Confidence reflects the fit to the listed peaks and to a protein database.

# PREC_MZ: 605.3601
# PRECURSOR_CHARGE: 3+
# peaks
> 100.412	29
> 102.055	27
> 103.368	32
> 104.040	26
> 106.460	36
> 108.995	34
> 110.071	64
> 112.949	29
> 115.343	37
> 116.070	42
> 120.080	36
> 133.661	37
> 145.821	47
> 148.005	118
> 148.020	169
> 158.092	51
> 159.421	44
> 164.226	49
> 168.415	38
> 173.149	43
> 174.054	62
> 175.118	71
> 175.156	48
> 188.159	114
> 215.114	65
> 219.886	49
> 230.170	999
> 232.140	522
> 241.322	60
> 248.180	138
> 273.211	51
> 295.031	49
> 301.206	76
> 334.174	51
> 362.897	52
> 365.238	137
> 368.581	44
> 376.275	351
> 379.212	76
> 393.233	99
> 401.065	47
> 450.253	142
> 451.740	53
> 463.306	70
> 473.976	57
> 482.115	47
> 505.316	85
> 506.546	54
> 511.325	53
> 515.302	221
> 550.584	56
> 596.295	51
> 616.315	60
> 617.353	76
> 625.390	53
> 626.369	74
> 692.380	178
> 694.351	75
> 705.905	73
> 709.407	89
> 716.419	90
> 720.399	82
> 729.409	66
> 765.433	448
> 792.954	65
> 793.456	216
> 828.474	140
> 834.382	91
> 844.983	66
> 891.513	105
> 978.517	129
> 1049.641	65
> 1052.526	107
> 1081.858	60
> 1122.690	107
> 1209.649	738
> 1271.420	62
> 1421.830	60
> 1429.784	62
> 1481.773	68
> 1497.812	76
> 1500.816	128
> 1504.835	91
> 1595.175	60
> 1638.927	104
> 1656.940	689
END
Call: (tmt)-YGIEK(tmt)PYEK(tmt) 99%
Mods: a TMT 6/10/11-plex tag on the N-terminus, a TMT 6/10/11-plex tag on K5 and a TMT 6/10/11-plex tag on K9
Mass error: -0.5 ppm
Explained intensity: 29%
Order taken from the database: P6-Y7
Peak labels: 102.055: imm(E), 230.170: whole tag, 365.238: a1, 376.275: y1, 393.233: b1, 450.253: b2, 505.316: y2, 626.369: y6^2, 692.380: b4, 765.433: y4, 1049.641: b5, 1122.690: y5, 1421.830: y8

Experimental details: Digestion: trypsin. Note that the instrument was Orbitrap Fusion Lumos.